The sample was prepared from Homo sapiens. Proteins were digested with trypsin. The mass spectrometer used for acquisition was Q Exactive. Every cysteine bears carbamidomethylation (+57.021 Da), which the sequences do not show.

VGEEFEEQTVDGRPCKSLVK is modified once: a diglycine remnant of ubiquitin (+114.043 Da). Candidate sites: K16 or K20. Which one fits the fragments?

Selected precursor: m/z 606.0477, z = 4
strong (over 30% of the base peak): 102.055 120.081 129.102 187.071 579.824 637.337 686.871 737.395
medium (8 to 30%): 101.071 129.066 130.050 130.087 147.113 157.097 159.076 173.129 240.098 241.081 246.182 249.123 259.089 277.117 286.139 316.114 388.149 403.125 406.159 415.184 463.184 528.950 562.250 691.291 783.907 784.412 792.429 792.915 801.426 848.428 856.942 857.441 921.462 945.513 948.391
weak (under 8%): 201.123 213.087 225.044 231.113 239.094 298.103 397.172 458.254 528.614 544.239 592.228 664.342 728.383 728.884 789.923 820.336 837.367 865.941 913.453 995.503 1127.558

The modification is located at K16, i.e. VGEEFEEQTVDGRPCK[+114.0429]SLVK. y(1) at 147.113 and y(2) at 246.182 will fit K16 but will not fit K20.

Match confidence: confident, 99%
Peaks accounted for: 637.337 (y(10)^2); 737.395 (y(12)^2); 686.871 (y(11)^2); 579.824 (y(9)^2); 102.055 (imm E); 120.081 (imm F); 187.071 (internal-GE); 129.102 (a(2)); 792.915 (y(13)-17^2); 316.114 (internal-GEE); 147.113 (y(1)); 157.097 (b(2)); 277.117 (internal-EF); 857.441 (y(14)-18^2 iso1); 415.184 (b(4)); 101.071 (imm Q); 856.942 (y(14)-18^2); 562.250 (b(5)); 801.426 (y(13)^2); 691.291 (b(6)); 249.123 (internal-EF-28); 286.139 (b(3)); 406.159 (internal-EEF); 173.129 (internal-TV-28); 159.076 (internal-GE-28); 246.182 (y(2)); 130.087 (y(1)-17); 388.149 (internal-EEF-18); 945.513 (y(7)); 463.184 (internal-GEEF); 948.391 (b(8)); 921.462 (y(15)-18^2); 865.941 (y(14)^2); 544.239 (b(5)-18); 820.336 (b(7)); 201.123 (internal-TV); 728.884 (y(12)-17^2); 728.383 (y(12)-18^2); 298.103 (internal-GEE-18); 458.254 (y(11)^3); 397.172 (b(4)-18)